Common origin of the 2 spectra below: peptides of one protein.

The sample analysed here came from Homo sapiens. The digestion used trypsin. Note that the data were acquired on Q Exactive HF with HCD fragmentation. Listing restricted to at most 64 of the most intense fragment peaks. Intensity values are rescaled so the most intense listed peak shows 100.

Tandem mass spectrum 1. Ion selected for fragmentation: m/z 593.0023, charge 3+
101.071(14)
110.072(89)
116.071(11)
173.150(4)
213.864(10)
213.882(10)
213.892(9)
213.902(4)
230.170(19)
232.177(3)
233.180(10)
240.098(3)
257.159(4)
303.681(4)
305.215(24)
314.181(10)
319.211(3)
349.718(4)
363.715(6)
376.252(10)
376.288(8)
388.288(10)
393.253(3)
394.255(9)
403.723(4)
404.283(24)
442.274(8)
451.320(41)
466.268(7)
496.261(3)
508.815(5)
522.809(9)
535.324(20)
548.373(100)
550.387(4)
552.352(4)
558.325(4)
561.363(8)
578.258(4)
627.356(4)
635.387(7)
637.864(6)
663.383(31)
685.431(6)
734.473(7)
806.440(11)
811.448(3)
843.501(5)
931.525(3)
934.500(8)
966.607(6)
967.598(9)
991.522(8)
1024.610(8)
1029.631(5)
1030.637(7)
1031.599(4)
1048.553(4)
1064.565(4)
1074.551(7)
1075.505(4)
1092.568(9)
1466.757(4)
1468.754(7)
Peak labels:
* 101.071 = imm(Q)
* 110.072 = imm(H)
* 305.215 = whole tag
* 376.288 = a1
* 404.283 = b1
* 451.320 = y1
* 535.324 = b2
* 548.373 = y2
* 635.387 = a3
* 663.383 = b3
* 685.431 = y3
* 806.440 = b4
* 843.501 = y5
* 934.500 = b5
* 991.522 = b6
* 1074.551 = b7-H2O
* 1092.568 = b7
Proposed sequence: [TMTpro]-VMQE[Methyl]QGTHPK[TMTpro], probability 90%

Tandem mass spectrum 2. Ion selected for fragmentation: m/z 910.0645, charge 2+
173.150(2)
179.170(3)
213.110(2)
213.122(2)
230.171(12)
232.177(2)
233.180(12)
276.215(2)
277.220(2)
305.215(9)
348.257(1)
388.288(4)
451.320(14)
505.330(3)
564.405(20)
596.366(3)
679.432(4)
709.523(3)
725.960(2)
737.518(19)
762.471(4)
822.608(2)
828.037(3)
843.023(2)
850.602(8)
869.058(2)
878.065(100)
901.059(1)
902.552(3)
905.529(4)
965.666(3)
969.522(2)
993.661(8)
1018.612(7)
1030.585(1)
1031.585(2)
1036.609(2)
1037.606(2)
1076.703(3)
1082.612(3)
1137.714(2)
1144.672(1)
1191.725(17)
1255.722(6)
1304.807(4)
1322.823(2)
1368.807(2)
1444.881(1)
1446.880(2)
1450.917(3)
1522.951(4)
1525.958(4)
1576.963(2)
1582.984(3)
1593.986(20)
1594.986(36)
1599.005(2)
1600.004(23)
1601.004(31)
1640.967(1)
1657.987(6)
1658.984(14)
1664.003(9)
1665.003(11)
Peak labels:
* 305.215 = whole tag
* 451.320 = y1
* 564.405 = y2
* 679.432 = y3
* 709.523 = a1
* 737.518 = b1
* 762.471 = y4-CH4SO
* 822.608 = a2
* 850.602 = b2
* 878.065 = p-CH4SO++
* 901.059 = p-H2O++
* 905.529 = y5-CH4SO
* 965.666 = a3
* 969.522 = y5
* 993.661 = b3
* 1018.612 = y6-CH4SO
* 1076.703 = b4-CH4SO
* 1082.612 = y6
* 1191.725 = b5-CH4SO
* 1255.722 = b5
* 1304.807 = b6-CH4SO
* 1368.807 = b6
Proposed sequence: [TMTpro]-K[TMTpro]LE[Methyl]M[Oxidation]DLK[TMTpro], probability 90%

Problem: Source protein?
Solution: Myosin-9 (MYH9, P35579).